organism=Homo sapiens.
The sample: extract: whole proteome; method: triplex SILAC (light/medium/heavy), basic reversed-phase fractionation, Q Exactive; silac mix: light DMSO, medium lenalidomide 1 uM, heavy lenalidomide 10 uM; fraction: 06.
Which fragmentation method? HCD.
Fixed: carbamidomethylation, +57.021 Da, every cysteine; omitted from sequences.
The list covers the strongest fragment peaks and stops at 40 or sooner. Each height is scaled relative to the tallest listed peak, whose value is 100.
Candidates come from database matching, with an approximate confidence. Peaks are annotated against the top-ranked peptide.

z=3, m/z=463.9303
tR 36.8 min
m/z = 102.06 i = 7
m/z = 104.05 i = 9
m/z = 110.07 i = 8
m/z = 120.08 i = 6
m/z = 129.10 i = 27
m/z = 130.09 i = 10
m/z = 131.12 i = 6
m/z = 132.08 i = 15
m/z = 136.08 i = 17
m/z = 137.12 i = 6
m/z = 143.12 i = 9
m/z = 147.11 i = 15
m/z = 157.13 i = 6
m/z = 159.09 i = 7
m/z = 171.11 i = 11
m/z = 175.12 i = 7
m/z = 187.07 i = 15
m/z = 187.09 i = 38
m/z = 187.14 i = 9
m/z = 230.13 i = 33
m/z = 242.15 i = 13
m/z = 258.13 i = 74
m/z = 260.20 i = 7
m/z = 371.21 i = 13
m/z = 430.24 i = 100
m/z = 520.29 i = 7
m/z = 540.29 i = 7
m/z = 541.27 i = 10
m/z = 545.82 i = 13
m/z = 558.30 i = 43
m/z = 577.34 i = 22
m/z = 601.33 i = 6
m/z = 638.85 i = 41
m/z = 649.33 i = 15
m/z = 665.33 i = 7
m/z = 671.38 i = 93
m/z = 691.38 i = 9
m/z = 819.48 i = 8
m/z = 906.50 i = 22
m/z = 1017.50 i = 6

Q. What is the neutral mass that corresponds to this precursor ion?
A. Computed: 1388.769 Da. Method: (m/z − 1.00728) × 3.

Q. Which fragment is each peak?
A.
102.06: immonium E
129.10: y1-H2O
130.09: y1-NH3
136.08: immonium Y
143.12: a2
147.11: y1
171.11: b2
260.20: y2
545.82: y10++
577.34: y5
601.33: y11-H2O++
638.85: y12++
691.38: y6
819.48: y7
906.50: y8

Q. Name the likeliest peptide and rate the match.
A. LGEALSKNPGYIK [99%]

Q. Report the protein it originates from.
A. Prohibitin-2 (PHB2, Q99623), residues 238 to 250.

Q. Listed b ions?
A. b2.